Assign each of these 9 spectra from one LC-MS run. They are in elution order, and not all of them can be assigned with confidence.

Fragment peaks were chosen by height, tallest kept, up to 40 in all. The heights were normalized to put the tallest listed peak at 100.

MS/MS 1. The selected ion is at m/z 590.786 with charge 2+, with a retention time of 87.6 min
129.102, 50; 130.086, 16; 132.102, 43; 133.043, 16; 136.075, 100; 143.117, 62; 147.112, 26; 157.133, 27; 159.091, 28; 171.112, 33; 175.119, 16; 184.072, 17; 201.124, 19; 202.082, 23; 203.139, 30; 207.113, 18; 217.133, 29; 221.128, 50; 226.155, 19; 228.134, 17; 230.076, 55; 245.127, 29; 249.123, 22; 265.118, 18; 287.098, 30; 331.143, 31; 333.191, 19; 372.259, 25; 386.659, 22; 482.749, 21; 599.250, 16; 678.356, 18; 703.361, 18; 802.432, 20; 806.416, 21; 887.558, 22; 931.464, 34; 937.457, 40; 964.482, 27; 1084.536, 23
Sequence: AVC[Carbamidomethyl]MLSNTTAI
Match confidence: low
Matched peaks: 132.102 [y_1]; 203.139 [y_2]; 171.112 [b_2]; 331.143 [b_3]; 143.117 [a_2]; 133.043 [immonium C(cam)]

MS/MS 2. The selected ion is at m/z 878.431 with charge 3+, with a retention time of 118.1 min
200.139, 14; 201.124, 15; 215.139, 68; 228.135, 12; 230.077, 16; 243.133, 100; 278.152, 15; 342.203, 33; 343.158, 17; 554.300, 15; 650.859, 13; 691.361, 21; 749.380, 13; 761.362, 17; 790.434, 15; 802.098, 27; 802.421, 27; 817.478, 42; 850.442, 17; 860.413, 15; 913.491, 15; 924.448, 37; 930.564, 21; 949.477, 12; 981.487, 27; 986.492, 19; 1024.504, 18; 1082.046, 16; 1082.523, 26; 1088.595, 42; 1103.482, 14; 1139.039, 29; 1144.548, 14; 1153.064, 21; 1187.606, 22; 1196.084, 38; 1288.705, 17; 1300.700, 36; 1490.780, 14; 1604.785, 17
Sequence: IELNDSINENSDTVGQIVHYIMK as its M+1 isotope
Match confidence: low
Alternatives: IELN[Deamidated]DSINENSDTVGQIVHYIMK, very low; IELNDSIN[Deamidated]ENSDTVGQIVHYIMK, very low; IELNDSINEN[Deamidated]SDTVGQIVHYIMK, very low
Matched peaks, assuming the first: 278.152 [y_2]; 554.300 [y_4]; 691.361 [y_5]; 790.434 [y_6]; 1088.595 [y_9]; 1288.705 [y_11]; 1490.780 [y_13]; 1604.785 [y_14]; 924.448 [y_16^2]; 1024.504 [y_18^2]; 1139.039 [y_20^2]; 243.133 [b_2]; 215.139 [a_2]; 200.139 [int(LN-CO)]; 201.124 [int(SI)]; 228.135 [int(LN)]; 230.077 [int(ND)]; 343.158 [int(LND)]

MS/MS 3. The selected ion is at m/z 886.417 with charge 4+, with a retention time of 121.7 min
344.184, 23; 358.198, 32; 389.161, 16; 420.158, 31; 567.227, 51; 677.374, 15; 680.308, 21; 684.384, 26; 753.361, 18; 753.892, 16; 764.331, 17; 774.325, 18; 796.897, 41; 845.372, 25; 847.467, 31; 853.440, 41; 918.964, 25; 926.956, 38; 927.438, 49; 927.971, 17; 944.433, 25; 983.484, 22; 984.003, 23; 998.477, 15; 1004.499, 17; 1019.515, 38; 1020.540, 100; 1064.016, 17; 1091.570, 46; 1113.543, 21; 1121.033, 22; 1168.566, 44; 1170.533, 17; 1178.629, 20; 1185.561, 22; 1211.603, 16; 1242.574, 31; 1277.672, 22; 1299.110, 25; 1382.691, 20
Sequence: AESSDVANAVLDGADC[Carbamidomethyl]IM[Oxidation]LSGETAKGDYPLEAVR as its M+2 isotope
Match confidence: fairly high
Matched peaks: 847.467 [y_7]; 1019.515 [y_9]; 796.897 [y_15^2]; 853.440 [y_16^2]; 926.956 [y_17^2]; 1121.033 [y_20^2]; 1242.574 [y_23^2]; 1299.110 [y_24^2]; 774.325 [b_8]; 845.372 [b_9]; 944.433 [b_10]

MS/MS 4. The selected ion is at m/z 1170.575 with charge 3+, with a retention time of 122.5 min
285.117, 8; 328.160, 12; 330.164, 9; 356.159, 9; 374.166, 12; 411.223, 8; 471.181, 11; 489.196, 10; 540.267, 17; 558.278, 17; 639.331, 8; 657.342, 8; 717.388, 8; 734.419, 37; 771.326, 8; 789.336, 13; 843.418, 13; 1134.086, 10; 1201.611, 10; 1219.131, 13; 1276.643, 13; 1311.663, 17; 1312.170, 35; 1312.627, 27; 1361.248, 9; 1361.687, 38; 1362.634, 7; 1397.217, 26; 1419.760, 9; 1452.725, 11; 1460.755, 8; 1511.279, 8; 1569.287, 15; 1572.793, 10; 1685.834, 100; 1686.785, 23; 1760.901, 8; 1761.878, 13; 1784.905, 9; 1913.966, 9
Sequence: SGSAADTQAVADAVTYQLGFHSIELNEPPLVHTA
Match confidence: fairly high
Matched peaks: 328.160 [y_3]; 734.419 [y_7]; 1419.760 [y_13]; 1760.901 [y_16]; 1311.663 [y_24^2]; 1460.755 [y_27^2]; 1511.279 [y_28^2]; 374.166 [b_5]; 489.196 [b_6]; 789.336 [b_9]; 1201.611 [y_11-H2O]; 1685.834 [y_15-H2O]; 285.117 [b_4-H2O]; 356.159 [b_5-H2O]; 471.181 [b_6-H2O]; 771.326 [b_9-H2O]; 330.164 [int(SIE)]; 1312.170 [y_24^2 isotope]

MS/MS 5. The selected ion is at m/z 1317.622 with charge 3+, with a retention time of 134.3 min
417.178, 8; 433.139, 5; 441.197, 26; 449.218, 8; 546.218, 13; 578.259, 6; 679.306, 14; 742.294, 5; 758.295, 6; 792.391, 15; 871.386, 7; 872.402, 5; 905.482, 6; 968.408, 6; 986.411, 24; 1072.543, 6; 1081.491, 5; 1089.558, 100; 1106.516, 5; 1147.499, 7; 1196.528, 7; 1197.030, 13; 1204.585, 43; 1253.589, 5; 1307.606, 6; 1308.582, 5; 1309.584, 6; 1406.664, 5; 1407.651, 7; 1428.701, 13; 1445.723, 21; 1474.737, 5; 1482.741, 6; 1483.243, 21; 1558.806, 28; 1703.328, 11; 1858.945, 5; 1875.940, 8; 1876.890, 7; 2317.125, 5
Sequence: LMGDEPDLDPDIN[Deamidated]KDFFESNVLQLDPSLLTENGMK
Match confidence: medium
Alternatives: LMGDEPDLDPDINKDFFESN[Deamidated]VLQLDPSLLTENGMK, very low
Matched peaks, assuming the first: 449.218 [y_4]; 578.259 [y_5]; 679.306 [y_6]; 792.391 [y_7]; 905.482 [y_8]; 1089.558 [y_10]; 1204.585 [y_11]; 1445.723 [y_13]; 1558.806 [y_14]; 1858.945 [y_17]; 1483.243 [y_26^2]; 1703.328 [y_30^2]; 417.178 [b_4]; 546.218 [b_5]; 758.295 [b_7]; 871.386 [b_8]; 986.411 [b_9]; 1147.499 [b_20^2]; 1197.030 [b_21^2]; 1253.589 [b_22^2]; 1072.543 [y_10-NH3]; 1428.701 [y_13-NH3]; 1474.737 [y_26-NH3^2]; 968.408 [b_9-H2O]; 1308.582 [b_23-H2O^2]; 433.139 [int(MGDE)]; 441.197 [int(PDLD)]

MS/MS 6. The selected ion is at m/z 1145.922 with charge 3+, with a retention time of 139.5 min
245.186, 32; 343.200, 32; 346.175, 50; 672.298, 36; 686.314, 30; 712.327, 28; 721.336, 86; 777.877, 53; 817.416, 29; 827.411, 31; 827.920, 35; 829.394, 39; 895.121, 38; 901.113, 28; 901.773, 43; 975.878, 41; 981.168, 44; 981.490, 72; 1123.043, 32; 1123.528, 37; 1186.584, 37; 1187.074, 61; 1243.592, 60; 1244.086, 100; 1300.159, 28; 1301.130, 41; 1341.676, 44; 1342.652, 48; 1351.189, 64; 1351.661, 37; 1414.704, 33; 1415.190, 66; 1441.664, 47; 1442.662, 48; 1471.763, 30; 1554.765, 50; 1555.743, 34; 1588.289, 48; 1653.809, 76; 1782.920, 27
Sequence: VSDDTVMHLATAEALVEADKFQNLTQLYSLL
Match confidence: fairly high
Matched peaks: 245.186 [y_2]; 1782.920 [y_15]; 1441.664 [b_14]; 721.336 [b_14^2]; 1554.765 [b_15]; 777.877 [b_15^2]; 1653.809 [b_16]; 827.411 [b_16^2]; 1186.584 [b_22^2]; 1243.592 [b_23^2]; 1300.159 [b_24^2]; 1414.704 [b_26^2]; 712.327 [b_14-H2O^2]; 1341.676 [b_25-H2O^2]; 343.200 [int(LTQ)]; 827.920 [b_16^2 isotope]; 1244.086 [b_23^2 isotope]; 1442.662 [b_14 isotope]

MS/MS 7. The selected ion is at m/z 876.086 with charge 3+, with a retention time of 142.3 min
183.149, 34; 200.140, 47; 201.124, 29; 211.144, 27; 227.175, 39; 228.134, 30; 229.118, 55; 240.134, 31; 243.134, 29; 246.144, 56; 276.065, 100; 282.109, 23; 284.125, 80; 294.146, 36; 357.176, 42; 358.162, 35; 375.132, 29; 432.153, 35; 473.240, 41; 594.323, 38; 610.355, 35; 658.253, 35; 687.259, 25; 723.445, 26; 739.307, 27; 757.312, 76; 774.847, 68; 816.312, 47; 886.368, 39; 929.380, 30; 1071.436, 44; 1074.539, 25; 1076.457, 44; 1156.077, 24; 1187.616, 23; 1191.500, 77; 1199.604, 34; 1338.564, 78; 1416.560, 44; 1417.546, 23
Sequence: DC[Carbamidomethyl]VGPEVENAC[Carbamidomethyl]ANPAAGTVILLENL
Match confidence: fairly high
Matched peaks: 246.144 [y_2]; 276.065 [b_2]; 375.132 [b_3]; 432.153 [b_4]; 658.253 [b_6]; 757.312 [b_7]; 886.368 [b_8]; 1071.436 [b_10]; 1416.560 [b_13]; 228.134 [y_2-H2O]; 229.118 [y_2-NH3]; 357.176 [y_3-H2O]; 358.162 [y_3-NH3]; 739.307 [b_7-H2O]; 240.134 [int(PAA)]; 284.125 [int(GPE)]

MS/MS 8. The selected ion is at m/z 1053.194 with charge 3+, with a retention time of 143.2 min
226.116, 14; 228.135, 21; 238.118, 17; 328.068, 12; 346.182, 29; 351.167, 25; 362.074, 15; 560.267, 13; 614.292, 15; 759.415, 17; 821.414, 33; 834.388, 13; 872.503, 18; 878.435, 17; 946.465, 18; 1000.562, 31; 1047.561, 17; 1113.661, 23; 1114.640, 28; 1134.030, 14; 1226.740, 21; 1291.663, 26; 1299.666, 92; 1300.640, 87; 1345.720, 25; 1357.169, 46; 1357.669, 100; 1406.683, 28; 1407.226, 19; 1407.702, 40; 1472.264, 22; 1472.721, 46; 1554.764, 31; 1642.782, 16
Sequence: TLMVDPTQEVQENYNFLLQLQEELLK with a sodium ion in place of a proton (+21.982 Da) (unlocalised)
Match confidence: low
Matched peaks: 759.415 [y_6]; 872.503 [y_7]; 1000.562 [y_8]; 1113.661 [y_9]; 1226.740 [y_10]; 1299.666 [y_21^2]; 1357.169 [y_22^2]; 1406.683 [y_23^2]; 346.182 [b_3]; 560.267 [b_5]; 1357.669 [y_22^2 isotope]

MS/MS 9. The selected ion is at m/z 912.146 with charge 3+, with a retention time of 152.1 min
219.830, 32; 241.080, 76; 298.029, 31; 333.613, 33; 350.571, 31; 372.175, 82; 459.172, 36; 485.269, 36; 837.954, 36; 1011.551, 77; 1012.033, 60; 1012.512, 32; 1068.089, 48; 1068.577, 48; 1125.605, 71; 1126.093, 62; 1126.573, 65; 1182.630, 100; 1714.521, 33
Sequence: LPSDWLSLDKSVFQLVAQTM[Oxidation]GARR
Match confidence: very low
Matched peaks: 1012.033 [y_18^2]; 1068.577 [y_19^2]

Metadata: The material is from Cricetulus griseus. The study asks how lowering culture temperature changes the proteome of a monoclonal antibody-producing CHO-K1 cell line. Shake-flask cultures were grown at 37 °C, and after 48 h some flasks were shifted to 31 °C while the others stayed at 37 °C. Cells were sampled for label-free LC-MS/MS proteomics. Digestion was done with trypsin. The fragmentation method was HCD, and the measurements were made on Orbitrap Eclipse.